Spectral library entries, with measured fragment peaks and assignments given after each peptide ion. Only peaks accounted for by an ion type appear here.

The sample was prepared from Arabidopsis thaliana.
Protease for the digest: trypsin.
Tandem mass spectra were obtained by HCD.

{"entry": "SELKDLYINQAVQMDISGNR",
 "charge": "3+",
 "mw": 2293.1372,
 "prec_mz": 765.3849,
 "mass": [136.076, 158.092, 175.119, 189.087, 201.123, 217.082, 228.134, 229.118, 242.186, 243.109, 314.146, 346.181, 392.182, 433.214, 451.708, 452.209, 546.299, 573.286, 602.817, 661.327, 686.374, 792.368, 849.434, 902.416, 903.407, 920.422, 962.521, 1019.496, 1090.532],
 "int": [999, 75, 481, 221, 250, 472, 460, 103, 96, 413, 197, 300, 194, 713, 76, 94, 800, 84, 149, 768, 196, 716, 524, 91, 177, 683, 328, 397, 77],
 "ann": ["Y immonium", "y1-NH3", "y1", "a2", "internal IS", "b2", "internal IN", "internal DL", "internal LK", "internal NQ", "internal NQA", "y3", "internal DLY", "y4", "y8-H2O^2", "y8-NH3^2", "y5", "b5", "b10^2", "y6", "b6", "y7", "b7", "y8-H2O", "y8-NH3", "y8", "b8", "y9", "y10"]}
Posterior probability: 0.99

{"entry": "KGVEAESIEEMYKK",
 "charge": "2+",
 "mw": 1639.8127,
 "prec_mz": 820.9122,
 "mass": [129.102, 130.087, 136.076, 147.113, 157.097, 168.113, 169.098, 186.123, 201.123, 229.118, 257.196, 258.181, 259.093, 261.090, 267.181, 268.165, 275.208, 285.192, 286.140, 292.165, 390.134, 396.225, 414.235, 438.271, 467.262, 485.274, 569.313, 614.315, 698.354, 701.347, 756.865, 796.422, 811.913, 812.397, 814.430, 827.393, 943.467, 1027.508, 1054.516, 1072.509, 1156.560, 1203.546, 1227.580, 1356.636, 1366.612, 1512.734],
 "int": [999, 84, 200, 105, 51, 36, 46, 51, 17, 17, 86, 14, 52, 15, 73, 18, 143, 63, 22, 193, 47, 69, 41, 83, 19, 64, 104, 63, 59, 42, 43, 21, 34, 42, 82, 43, 64, 87, 36, 109, 61, 97, 100, 53, 64, 57],
 "ann": ["y1-H2O", "y1-NH3", "Y immonium", "y1", "internal GV", "b2-H2O", "b2-NH3", "b2", "internal SI", "internal VE", "a3", "y2-NH3", "internal EE", "internal EM", "b3-H2O", "b3-NH3", "y2", "b3", "internal GVE", "internal YK", "internal EEM", "b4-H2O", "b4", "y3", "b5-H2O", "b5", "y4", "b6", "y5", "b7", "y13^2", "b8-H2O", "parent-H2O^2", "parent-NH3^2", "b8", "y6", "b9", "y8", "b10-H2O", "b10", "y9", "b11", "y10", "y11", "b12", "y13"]}
Posterior probability: 0.99

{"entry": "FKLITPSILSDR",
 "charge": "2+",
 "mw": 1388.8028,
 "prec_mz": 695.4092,
 "mass": [120.081, 173.129, 175.119, 199.181, 201.124, 227.176, 242.186, 259.144, 272.135, 276.170, 280.167, 298.176, 355.269, 371.245, 389.255, 502.340, 603.348, 613.325, 690.383, 770.408, 787.429, 888.480, 1001.566, 1114.649],
 "int": [371, 204, 531, 145, 42, 76, 59, 137, 56, 650, 51, 46, 65, 244, 473, 52, 47, 255, 81, 50, 999, 766, 537, 671],
 "ann": ["F immonium", "internal SI-CO", "y1", "internal LI-CO", "internal SI", "internal LI", "internal KL", "b2-NH3", "y2-H2O", "b2", "internal PSI-H2O", "internal PSI", "internal KLI", "b3-H2O", "b3", "b4", "y5", "internal PSILSD", "y6", "y7-NH3", "y7", "y8", "y9", "y10"]}
Posterior probability: 0.99

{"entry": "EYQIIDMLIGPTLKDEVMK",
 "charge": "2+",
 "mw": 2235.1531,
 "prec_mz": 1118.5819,
 "mass": [129.102, 136.076, 147.113, 214.156, 229.118, 242.150, 245.078, 265.119, 275.102, 278.154, 292.130, 293.111, 342.202, 344.147, 360.157, 369.211, 403.161, 405.211, 421.172, 470.260, 473.246, 488.251, 506.264, 516.244, 534.255, 621.288, 629.328, 744.361, 749.389, 762.367, 862.468, 875.407, 893.407, 971.485, 1060.573, 1230.667, 1343.751, 1589.815, 1702.912],
 "int": [135, 252, 49, 54, 47, 43, 35, 171, 376, 138, 321, 60, 49, 35, 128, 46, 999, 45, 752, 49, 103, 146, 134, 146, 250, 107, 48, 46, 137, 43, 45, 42, 109, 59, 153, 217, 62, 53, 40],
 "ann": ["y1-H2O", "Y immonium", "y1", "internal QI-CO", "internal ID", "internal QI", "internal DE", "a2", "b2-H2O", "y2", "internal YQ", "b2", "internal IID", "internal DEV", "internal IDM", "internal IGPT", "b3-H2O", "internal YQI", "b3", "internal QIID", "internal IIDM", "y4-H2O", "y4", "b4-H2O", "b4", "y5", "b5-H2O", "b6-H2O", "y6", "b6", "y7", "b7-H2O", "b7", "b17-NH3^2", "y9", "y11", "y12", "y14", "y15"]}
Posterior probability: 0.99